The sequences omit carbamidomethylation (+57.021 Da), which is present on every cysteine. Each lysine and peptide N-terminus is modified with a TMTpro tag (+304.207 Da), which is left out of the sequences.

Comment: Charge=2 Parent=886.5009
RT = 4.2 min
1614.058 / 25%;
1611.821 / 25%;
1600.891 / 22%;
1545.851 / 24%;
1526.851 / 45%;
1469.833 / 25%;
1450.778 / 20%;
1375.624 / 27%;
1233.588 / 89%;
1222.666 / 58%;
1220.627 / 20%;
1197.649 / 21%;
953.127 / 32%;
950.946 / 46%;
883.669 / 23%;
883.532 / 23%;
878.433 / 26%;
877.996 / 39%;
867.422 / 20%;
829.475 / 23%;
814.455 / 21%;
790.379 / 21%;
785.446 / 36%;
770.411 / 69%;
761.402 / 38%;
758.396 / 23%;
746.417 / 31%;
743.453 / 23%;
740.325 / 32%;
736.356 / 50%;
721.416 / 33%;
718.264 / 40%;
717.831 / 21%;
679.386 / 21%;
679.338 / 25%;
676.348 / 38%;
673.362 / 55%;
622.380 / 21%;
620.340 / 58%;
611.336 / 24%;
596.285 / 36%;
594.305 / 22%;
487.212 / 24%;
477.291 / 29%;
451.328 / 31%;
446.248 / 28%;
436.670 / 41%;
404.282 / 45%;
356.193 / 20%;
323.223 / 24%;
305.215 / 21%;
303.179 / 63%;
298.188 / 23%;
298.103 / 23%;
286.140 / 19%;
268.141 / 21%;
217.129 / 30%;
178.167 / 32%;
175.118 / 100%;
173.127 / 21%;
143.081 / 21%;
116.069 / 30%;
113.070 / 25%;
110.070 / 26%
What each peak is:
y1: 175.118
y3: 303.179
y6: 673.362
y11 2+: 620.340
b1: 404.282
b4: 743.453
b10: 1469.833
b11: 1526.851
y11-NH3: 1222.666
y11-H2O 2+: 611.336
y12-NH3 2+: 676.348
b6-NH3 2+: 477.291
precursor-NH3 2+: 877.996
intact tag: 305.215
Peptide: VEPLRAELQEGAR - 98%
Mass error: -2.3 ppm | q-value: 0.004 | Protein match: Apolipoprotein A-I (APOA1, P02647) | Observed mass: 1770.987 Da | Residues whose order the peaks leave open: P3-L4, R5-E7, L8-E10

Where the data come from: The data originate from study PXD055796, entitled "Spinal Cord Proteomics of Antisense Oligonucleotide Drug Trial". organism=Homo sapiens. The protease used was trypsin. Measured on Orbitrap Astral (HCD).